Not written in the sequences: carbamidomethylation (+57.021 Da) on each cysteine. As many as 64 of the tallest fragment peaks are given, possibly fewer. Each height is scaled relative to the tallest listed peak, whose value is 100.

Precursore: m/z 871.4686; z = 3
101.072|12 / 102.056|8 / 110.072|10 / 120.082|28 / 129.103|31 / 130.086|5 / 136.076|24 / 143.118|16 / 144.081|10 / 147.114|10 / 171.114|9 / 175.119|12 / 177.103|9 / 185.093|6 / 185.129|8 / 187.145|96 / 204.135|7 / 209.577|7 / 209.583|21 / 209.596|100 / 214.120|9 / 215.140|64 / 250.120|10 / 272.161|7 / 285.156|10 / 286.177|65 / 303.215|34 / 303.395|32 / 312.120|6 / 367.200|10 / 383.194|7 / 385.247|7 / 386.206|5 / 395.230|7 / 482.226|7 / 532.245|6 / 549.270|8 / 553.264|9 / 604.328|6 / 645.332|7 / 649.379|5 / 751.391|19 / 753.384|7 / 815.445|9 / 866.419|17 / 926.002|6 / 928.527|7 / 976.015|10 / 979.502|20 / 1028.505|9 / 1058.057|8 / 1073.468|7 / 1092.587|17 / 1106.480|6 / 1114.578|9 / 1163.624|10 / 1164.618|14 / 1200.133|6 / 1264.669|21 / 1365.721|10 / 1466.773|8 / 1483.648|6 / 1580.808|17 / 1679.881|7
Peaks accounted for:
  175.119 y(1) +R
  303.215 y(2) +K
  604.328 y(4) +WD
  751.391 y(5) +F
  866.419 y(6) +D
  979.502 y(7) +L
  1092.587 y(8) +I
  1163.624 y(9) +A
  1264.669 y(10) +T
  1365.721 y(11) +T
  1466.773 y(12) +T
  1580.808 y(13) +N
  1679.881 y(14) +V
  976.015 y(17)^2+ +TGL
  1114.578 y(19)^2+ +NY
  215.140 b(2) +TI
  286.177 b(3) +A
  385.247 b(4) +V
  645.332 b(6)-17
  187.145 a(2)
  143.118 int AV-28
  171.114 int AV
  185.129 int IA
  214.120 int VN
  272.161 int TGL
  285.156 int AVN
  120.082 F immonium
  136.076 Y immonium
  1164.618 y(9) iso1
Possible identities:
1. TIAVNYTGLVNTTTAILDFWDKR, probability 99%
Modified residues: none; Formula: C119H186N30O36; Theoretical neutral mass: 2611.3646 Da; Precursor neutral mass: 2611.384 Da; Order not fixed by the main ion series: T1-I2, N5-Y6, T7-L9, W20-D21

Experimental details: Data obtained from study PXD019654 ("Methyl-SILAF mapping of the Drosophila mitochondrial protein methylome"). Source species: Drosophila melanogaster. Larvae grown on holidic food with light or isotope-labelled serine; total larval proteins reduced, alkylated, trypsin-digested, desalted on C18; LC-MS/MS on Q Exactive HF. Protease: trypsin. For these spectra the fragmentation method was HCD.